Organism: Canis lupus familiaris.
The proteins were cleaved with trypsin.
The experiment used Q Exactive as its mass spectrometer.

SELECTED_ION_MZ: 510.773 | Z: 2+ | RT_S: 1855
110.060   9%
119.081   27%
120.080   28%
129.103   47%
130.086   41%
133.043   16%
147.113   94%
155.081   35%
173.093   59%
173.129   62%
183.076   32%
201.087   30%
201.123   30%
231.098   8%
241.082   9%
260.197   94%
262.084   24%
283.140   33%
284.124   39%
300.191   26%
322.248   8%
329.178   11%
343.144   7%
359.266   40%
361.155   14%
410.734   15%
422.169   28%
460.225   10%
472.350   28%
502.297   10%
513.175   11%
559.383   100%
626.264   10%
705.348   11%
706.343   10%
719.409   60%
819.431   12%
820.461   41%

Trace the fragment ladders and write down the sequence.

The 2+ precursor at m/z 510.773 corresponds to a neutral mass of 1019.531 Da.

In the y series, reading runs from the C-terminus and begins at water plus a proton (19.018):
y1 147.113: +128.095 = K
y2 260.197: +113.084 = L/I
y3 359.266: +99.069 = V
y4 472.350: +113.084 = L/I
y5 559.383: +87.033 = S
y6 719.409: +160.026 = C(+57.02)
y7 820.461: +101.052 = T
From the last y ion to the intact peptide (MH+): 200.08 = a gap that fits A + E (order open)

So far the sequence reads [200.08]TC[Carbamidomethyl]SLVLK, with masses in place of the unread parts. L stands for leucine or isoleucine, which have the same mass.

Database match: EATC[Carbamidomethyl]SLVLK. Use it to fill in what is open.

EA accounts for the 200.08 gap (calc. 200.080).
Its calculated mass is 1019.532 Da, and the precursor gives 1019.531.

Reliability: very strong, 99%
Fragment matches:
  559.383 y5
  147.113 y1
  260.197 y2
  173.129 internal SL-28
  719.409 y6
  173.093 a2
  129.103 y1-18
  820.461 y7
  130.086 y1-17
  359.266 y3
  284.124 b3-18
  183.076 b2-18
  201.087 b2
  201.123 internal SL
  472.350 y4
  300.191 internal SLV
  262.084 internal TC[Carbamidomethyl]
  133.043 imm C(cam)
  410.734 y7^2+
  361.155 internal C[Carbamidomethyl]SL
  460.225 internal C[Carbamidomethyl]SLV
  343.144 internal C[Carbamidomethyl]SL-18